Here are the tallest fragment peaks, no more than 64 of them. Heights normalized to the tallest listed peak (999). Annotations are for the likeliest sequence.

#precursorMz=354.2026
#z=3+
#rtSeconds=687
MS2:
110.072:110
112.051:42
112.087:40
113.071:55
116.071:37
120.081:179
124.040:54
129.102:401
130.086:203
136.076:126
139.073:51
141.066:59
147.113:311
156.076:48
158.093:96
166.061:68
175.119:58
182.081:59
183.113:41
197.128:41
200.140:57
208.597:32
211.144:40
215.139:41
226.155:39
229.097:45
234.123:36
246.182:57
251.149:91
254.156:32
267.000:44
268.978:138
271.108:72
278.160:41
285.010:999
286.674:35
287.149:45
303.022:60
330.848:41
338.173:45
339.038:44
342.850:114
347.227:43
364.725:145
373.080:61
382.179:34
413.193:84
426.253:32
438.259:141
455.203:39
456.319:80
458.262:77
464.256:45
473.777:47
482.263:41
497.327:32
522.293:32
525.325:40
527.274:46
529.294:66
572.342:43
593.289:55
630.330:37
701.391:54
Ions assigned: 147.113 is y1; 246.182 is y2; 347.227 is y3; 572.342 is y5; 286.674 is y5++; 364.725 is y6++; 438.259 is y7++; 473.777 is y8++; 129.102 is y1-H2O; 130.086 is y1-NH3; 458.262 is y4-NH3; 278.160 is y5-NH3++; 158.093 is a2; 112.087 is imm R-NH3; 120.081 is imm F
Match: NAFRPQTVK (0.99)
Modified residues: none | Chemical formula: C47H77N15O13 | Precursor error: +3.2 ppm | Intensity explained: 34% | Backbone bonds with an ion: 7 of 8 | Order taken from the database: P5-Q6

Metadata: Proteins were digested with trypsin. Data were collected with HCD fragmentation on Q Exactive.